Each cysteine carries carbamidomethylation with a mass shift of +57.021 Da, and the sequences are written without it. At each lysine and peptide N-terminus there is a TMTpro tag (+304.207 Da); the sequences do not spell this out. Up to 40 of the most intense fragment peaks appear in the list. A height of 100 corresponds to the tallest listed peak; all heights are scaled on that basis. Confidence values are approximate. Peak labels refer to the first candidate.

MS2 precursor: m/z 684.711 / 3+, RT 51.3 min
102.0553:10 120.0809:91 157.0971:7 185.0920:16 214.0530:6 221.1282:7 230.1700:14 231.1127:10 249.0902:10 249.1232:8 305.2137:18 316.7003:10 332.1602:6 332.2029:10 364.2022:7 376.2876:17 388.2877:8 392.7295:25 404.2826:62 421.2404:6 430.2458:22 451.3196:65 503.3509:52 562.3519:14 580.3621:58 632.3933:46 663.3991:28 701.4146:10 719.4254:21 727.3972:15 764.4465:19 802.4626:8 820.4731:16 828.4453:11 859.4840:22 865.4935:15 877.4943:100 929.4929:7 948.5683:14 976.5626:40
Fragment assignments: 451.3196 = y1 +K, 580.3621 = y2 +E, 727.3972 = y3 +M(+15.99), 364.2022 = y3^2+, 828.4453 = y4 +T, 929.4929 = y5 +T, 404.2826 = b1 +V, 503.3509 = b2 +V, 632.3933 = b3 +E, 719.4254 = b4 +S, 820.4731 = b5 +T, 877.4943 = b6 +G, 976.5626 = b7 +V, 562.3519 = y2-H2O, 663.3991 = y3-CH4SO, 332.2029 = y3-CH4SO^2+, 764.4465 = y4-CH4SO, 865.4935 = y5-CH4SO, 701.4146 = b4-H2O, 802.4626 = b5-H2O, 859.4840 = b6-H2O, 376.2876 = a1, 948.5683 = a7, 157.0971 = int(GV), 221.1282 = int(FT-CO), 231.1127 = int(FT-H2O), 249.0902 = int(TM(+15.99)), 249.1232 = int(FT), 102.0553 = immonium E, 120.0809 = immonium F, 305.2137 = cleaved tag
Sequence: VVESTGVFTTM(+15.99)EK
How sure: 99%
Other candidates: none close
Molecular formula: C78[13C]14H152N16[15N]4O29S | Calculated monoisotopic mass: 2051.1106 Da | Matched intensity: 88% | Backbone bonds with an ion: 12 of 12 | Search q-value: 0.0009 | Taxon: Homo sapiens | Termini: one end was not made by the enzyme | Residues the ladder does not order: none

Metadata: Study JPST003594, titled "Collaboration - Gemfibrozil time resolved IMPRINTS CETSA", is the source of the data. organism=Homo sapiens. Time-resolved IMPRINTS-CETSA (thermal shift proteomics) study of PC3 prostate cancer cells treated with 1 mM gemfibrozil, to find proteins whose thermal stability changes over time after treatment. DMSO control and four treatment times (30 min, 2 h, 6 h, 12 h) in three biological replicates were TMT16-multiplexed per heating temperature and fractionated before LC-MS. PC3 cells treated with gemfibrozil or DMSO, heat-challenged at several temperatures, soluble proteins digested, TMT16 labelled and pooled per temperature, fractionated offline, analysed on a Q Exactive. Conditions of this sample: strain: PC3; fraction: 12. Cleaved with trypsin. Acquisition details: instrument Q Exactive, fragmentation HCD.